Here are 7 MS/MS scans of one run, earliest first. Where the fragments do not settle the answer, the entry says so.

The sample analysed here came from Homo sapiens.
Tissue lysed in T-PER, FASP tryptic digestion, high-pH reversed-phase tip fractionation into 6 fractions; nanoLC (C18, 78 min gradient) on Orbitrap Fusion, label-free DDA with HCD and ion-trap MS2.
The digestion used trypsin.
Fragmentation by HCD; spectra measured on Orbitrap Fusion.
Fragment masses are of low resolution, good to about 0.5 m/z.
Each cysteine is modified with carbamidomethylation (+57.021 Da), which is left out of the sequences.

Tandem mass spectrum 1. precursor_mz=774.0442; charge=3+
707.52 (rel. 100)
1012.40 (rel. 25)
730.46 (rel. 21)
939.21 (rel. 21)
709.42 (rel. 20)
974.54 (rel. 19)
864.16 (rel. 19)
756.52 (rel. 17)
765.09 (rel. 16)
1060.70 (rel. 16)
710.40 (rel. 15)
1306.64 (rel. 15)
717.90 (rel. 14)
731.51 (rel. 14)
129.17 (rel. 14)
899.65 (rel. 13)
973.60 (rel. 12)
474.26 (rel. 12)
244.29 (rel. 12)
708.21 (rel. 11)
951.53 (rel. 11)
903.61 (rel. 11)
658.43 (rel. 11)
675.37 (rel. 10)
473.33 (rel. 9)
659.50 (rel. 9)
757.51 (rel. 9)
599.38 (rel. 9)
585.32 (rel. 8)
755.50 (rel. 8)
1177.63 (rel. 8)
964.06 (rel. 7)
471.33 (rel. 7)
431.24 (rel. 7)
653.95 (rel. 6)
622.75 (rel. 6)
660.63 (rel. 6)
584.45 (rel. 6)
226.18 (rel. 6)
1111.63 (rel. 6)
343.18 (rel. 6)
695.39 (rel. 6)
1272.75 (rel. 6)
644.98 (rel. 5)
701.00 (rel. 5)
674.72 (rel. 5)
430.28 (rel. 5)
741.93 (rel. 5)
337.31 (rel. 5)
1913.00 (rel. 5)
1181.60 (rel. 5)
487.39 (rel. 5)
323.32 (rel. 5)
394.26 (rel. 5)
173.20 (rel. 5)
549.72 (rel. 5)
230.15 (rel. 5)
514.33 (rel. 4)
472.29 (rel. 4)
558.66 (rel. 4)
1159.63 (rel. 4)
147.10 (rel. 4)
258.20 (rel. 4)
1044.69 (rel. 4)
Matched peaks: 129.17 -> y1-H2O, 147.10 -> y1, 173.20 -> a2, 226.18 -> y2-H2O, 244.29 -> y2, 487.39 -> y11++, 558.66 -> y13++, 622.75 -> y14++, 675.37 -> y21+++, 707.52 -> y22+++, 741.93 -> y16-H2O++, 864.16 -> y18++, 899.65 -> y19++ or b19++, 973.60 -> y11, 1012.40 -> y21++, 1044.69 -> y12, 1060.70 -> y22++, 1177.63 -> a11
Suggested sequence: AEPPKAPEQEQAAPGPAAGGEAPK plus a sodium ion in place of a proton (+21.982 Da), site not determined
Conf.: toss-up
Could also be: DQDLIFSAAFEAQSCYLLTK (long shot); TKRTGYESGEYEM(ox)LGEGLGVK (long shot)

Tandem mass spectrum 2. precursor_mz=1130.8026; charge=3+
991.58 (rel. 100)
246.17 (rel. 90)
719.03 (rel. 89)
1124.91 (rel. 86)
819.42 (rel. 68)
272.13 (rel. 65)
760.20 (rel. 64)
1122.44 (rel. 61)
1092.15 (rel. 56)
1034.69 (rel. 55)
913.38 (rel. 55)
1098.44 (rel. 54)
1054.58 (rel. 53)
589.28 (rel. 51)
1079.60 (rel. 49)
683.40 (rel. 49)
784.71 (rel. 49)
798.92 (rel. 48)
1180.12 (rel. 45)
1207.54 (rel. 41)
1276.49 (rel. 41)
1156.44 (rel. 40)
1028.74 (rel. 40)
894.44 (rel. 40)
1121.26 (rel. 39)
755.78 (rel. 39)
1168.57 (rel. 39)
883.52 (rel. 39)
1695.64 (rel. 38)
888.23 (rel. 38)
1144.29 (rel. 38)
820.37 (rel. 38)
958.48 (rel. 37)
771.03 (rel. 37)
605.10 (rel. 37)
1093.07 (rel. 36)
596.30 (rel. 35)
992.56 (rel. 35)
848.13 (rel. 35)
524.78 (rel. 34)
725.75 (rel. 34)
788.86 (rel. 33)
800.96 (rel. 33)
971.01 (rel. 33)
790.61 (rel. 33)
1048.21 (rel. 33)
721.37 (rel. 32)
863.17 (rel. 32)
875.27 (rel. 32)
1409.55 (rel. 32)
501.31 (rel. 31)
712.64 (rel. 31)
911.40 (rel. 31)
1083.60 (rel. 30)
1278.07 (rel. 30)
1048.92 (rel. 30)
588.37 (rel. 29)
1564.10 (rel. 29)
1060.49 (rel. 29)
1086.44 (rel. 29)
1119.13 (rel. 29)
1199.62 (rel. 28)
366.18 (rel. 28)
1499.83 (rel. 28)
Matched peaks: 246.17 -> y2, 272.13 -> b2, 524.78 -> b9++, 588.37 -> y6, 596.30 -> b5, 683.40 -> b6, 719.03 -> b12++, 819.42 -> y9, 820.37 -> y9 isotope, 848.13 -> b14++ or y19++, 894.44 -> b8-NH3, 911.40 -> b8, 991.58 -> b17++ or y11, 1048.92 -> b31+++, 1060.49 -> y12-H2O, 1121.26 -> b20++, 1156.44 -> b21++, 1564.10 -> b31-NH3++ or b31-H2O++, 1695.64 -> y19
Suggested sequence: RDPQVSPMHCLDEEGDDSDGASGDSGSGLGDAR picked at isotope +1
Conf.: near certain
Could also be: -
Modifications: only the fixed ones; Explained intensity: 33%; From protein: Collagen alpha-1(XVIII) chain (COL18A1, P39060)

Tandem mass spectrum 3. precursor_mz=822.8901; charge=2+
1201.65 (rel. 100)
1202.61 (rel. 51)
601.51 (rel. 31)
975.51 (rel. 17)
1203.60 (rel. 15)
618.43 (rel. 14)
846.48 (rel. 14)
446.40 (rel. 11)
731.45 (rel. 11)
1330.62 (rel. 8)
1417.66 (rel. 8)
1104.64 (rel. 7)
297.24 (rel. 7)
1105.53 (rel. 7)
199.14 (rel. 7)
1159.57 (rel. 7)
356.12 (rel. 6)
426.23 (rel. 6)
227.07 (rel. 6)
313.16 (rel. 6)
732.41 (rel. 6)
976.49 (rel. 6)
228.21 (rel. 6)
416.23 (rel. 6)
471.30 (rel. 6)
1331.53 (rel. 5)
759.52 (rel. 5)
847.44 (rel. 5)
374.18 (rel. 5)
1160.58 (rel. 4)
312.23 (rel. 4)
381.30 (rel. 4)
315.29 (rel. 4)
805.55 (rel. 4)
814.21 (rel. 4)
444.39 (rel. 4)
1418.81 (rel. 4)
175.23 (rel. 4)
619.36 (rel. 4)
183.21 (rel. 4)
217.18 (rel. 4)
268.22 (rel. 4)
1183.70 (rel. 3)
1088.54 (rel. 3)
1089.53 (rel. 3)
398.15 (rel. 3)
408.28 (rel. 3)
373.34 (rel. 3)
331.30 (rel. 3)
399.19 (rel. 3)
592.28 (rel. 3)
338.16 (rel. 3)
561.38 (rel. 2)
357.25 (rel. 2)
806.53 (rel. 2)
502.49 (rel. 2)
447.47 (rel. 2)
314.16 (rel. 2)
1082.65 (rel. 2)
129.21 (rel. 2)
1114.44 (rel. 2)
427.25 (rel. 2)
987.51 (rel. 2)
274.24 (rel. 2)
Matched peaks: 175.23 -> y1, 228.21 -> b3, 274.24 -> y2, 297.24 -> b4-H2O, 315.29 -> b4, 416.23 -> a5, 426.23 -> b5-H2O, 444.39 -> b5, 446.40 -> y4, 447.47 -> y4 isotope, 561.38 -> y5, 601.51 -> y11++, 618.43 -> y6, 619.36 -> y6 isotope, 731.45 -> y7, 732.41 -> y7 isotope, 846.48 -> y8, 847.44 -> y8 isotope, 975.51 -> y9, 976.49 -> y9 isotope, 1104.64 -> y10, 1183.70 -> y11-H2O, 1201.65 -> y11, 1202.61 -> y11 isotope, 1330.62 -> y12, 1331.53 -> y12 isotope, 1417.66 -> y13, 1418.81 -> y13 isotope
Suggested sequence: GGLSEPEEDIGDTAVR
Conf.: near certain
Could also be: -
Modifications: none; Explained intensity: 71%; From protein: Nucleoside diphosphate-linked moiety X motif 6 (NUDT6, P53370)

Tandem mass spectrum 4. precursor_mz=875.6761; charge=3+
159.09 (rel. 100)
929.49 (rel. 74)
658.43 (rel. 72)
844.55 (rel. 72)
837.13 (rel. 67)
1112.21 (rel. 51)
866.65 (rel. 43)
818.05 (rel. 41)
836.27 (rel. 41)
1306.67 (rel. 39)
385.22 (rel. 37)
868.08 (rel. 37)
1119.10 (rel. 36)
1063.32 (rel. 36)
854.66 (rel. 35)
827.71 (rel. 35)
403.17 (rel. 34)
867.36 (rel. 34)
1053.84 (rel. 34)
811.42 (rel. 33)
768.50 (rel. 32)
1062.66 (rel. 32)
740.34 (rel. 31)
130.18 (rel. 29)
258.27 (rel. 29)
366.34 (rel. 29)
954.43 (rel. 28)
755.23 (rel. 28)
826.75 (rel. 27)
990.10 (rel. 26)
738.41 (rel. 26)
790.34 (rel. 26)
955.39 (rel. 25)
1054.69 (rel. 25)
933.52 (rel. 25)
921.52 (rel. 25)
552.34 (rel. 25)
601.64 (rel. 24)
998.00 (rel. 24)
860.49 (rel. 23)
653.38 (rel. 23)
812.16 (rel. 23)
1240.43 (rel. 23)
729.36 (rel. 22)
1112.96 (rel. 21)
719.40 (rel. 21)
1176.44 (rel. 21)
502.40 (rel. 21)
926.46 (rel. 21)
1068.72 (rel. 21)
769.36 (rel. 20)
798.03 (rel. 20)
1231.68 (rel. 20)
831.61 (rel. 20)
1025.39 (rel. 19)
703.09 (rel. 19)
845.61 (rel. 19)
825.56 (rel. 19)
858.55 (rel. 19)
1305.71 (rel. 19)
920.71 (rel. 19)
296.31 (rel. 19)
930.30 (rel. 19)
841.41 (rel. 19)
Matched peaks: 130.18 -> y1-NH3, 159.09 -> imm(W), 403.17 -> b3, 502.40 -> b4, 768.50 -> b6, 769.36 -> b6 isotope, 836.27 -> y13++, 868.08 -> b13++, 926.46 -> a7, 929.49 -> y14++, 954.43 -> b7, 990.10 -> b15++, 998.00 -> y15++, 1062.66 -> y16++, 1112.21 -> y17++, 1119.10 -> b17++, 1240.43 -> b19++
Suggested sequence: DTWVEHWPEEDECQDEENQK with a sodium ion in place of a proton (+21.982 Da); the site is not settled
Conf.: very likely
Could also be: -
From protein: Complement C3 (C3, P01024)

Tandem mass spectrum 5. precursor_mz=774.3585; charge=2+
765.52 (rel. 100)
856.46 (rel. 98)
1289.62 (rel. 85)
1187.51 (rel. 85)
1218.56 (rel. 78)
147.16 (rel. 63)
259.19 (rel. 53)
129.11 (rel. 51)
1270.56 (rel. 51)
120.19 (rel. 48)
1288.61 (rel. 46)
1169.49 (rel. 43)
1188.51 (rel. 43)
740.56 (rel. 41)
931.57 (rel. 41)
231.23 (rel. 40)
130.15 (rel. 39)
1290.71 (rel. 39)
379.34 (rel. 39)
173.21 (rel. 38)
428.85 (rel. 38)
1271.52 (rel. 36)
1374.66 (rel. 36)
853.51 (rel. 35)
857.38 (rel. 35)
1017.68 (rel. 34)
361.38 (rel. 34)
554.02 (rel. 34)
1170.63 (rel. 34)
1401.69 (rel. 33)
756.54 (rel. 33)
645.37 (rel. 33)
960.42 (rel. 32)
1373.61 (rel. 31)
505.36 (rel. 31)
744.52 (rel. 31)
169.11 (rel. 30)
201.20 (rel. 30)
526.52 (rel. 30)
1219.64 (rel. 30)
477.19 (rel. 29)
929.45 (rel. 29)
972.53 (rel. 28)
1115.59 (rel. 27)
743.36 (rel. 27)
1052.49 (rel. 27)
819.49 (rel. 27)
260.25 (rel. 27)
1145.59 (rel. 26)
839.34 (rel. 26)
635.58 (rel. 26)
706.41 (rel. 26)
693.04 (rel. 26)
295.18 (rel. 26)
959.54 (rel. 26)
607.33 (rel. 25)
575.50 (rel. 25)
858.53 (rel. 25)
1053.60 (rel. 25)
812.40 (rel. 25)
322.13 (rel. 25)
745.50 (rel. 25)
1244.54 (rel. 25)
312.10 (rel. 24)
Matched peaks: 129.11 -> y1-H2O, 147.16 -> y1, 231.23 -> a2, 259.19 -> b2, 260.25 -> y2, 312.10 -> b3-H2O, 361.38 -> y3, 645.37 -> y11++, 740.56 -> y6, 765.52 -> parent-H2O++, 853.51 -> y7, 959.54 -> b8, 1169.49 -> b10-H2O, 1170.63 -> b10-H2O isotope, 1187.51 -> b10, 1188.51 -> b10 isotope, 1218.56 -> y10, 1219.64 -> y10 isotope, 1270.56 -> b11-H2O, 1271.52 -> b11-H2O isotope, 1288.61 -> b11, 1289.62 -> y11, 1290.71 -> y11 isotope, 1401.69 -> b12
Suggested sequence: EEASDYLELDTIK with a sodium ion in place of a proton (+21.982 Da) (unlocalised)
Conf.: very likely
Could also be: -
From protein: Endoplasmin (HSP90B1, P14625)

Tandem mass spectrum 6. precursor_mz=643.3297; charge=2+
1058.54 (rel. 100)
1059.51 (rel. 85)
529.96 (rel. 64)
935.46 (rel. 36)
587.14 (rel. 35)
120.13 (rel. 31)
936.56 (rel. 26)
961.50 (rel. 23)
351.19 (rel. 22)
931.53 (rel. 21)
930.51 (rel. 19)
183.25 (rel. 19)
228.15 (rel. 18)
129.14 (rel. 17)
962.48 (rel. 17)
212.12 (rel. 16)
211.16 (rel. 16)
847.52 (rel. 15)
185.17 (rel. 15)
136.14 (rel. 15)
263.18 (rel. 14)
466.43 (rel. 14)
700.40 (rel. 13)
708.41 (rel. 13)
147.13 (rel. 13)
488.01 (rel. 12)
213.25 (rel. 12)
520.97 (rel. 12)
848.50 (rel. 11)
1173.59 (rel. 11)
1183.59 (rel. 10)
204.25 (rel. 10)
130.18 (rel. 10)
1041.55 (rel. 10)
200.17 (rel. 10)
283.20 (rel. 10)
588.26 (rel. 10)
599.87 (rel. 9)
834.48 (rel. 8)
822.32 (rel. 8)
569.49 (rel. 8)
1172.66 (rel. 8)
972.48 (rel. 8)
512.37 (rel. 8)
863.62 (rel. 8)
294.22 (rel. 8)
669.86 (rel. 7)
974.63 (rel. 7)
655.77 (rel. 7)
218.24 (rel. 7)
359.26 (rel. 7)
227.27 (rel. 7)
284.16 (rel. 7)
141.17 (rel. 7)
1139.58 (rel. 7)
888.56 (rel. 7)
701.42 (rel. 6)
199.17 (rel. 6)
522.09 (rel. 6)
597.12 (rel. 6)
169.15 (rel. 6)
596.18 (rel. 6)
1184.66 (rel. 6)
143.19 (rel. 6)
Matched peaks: 120.13 -> imm(F), 129.14 -> y1-H2O, 147.13 -> y1, 200.17 -> a2, 204.25 -> y2, 211.16 -> b2-NH3, 228.15 -> b2, 294.22 -> y5++, 351.19 -> y3, 520.97 -> y9-H2O++, 529.96 -> y9++, 587.14 -> y5 or y10++, 700.40 -> y6, 701.42 -> y6 isotope, 847.52 -> y7, 935.46 -> b8, 936.56 -> b8 isotope, 961.50 -> y8, 962.48 -> y8 isotope, 1041.55 -> y9-NH3, 1058.54 -> y9, 1059.51 -> y9 isotope, 1139.58 -> b10, 1172.66 -> y10
Suggested sequence: LNPNFLVDFGK, carrying a sodium ion in place of a proton (+21.982 Da) at an undetermined site
Conf.: very likely
Could also be: -
From protein: Methanethiol oxidase (SELENBP1, Q13228)

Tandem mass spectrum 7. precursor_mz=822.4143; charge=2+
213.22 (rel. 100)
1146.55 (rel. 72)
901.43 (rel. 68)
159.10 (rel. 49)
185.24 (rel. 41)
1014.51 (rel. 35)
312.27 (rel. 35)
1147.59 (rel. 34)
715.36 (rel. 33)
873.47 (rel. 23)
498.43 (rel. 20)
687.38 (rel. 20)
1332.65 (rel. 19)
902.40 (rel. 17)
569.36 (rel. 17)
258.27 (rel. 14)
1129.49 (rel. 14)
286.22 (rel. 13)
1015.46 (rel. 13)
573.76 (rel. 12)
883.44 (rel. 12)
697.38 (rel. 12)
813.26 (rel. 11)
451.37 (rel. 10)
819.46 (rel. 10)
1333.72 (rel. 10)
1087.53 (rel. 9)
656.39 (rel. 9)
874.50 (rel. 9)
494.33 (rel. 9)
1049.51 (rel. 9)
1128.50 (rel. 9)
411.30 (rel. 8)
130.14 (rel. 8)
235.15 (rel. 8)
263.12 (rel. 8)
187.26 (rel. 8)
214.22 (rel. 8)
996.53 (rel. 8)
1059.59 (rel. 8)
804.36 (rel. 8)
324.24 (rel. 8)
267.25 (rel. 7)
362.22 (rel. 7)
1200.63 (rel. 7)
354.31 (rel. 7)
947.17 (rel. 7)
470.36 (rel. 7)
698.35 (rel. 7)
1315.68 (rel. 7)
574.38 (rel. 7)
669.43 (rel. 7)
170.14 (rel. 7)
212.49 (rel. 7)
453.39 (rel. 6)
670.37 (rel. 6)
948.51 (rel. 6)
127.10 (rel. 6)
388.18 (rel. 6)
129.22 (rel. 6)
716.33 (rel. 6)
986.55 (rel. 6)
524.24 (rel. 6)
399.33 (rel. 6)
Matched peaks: 159.10 -> imm(W), 185.24 -> a2, 213.22 -> b2, 312.27 -> b3, 470.36 -> a4, 498.43 -> b4, 569.36 -> y4, 573.76 -> y9++, 656.39 -> y5, 813.26 -> parent-H2O++, 819.46 -> y6, 948.51 -> y7, 1049.51 -> y8, 1128.50 -> y9-H2O, 1129.49 -> y9-NH3, 1146.55 -> y9, 1147.59 -> y9 isotope, 1315.68 -> y10-NH3, 1332.65 -> y10, 1333.72 -> y10 isotope
Suggested sequence: VLVWPTEYSHWIN
Conf.: near certain
Could also be: -
Modifications: none; Explained intensity: 50%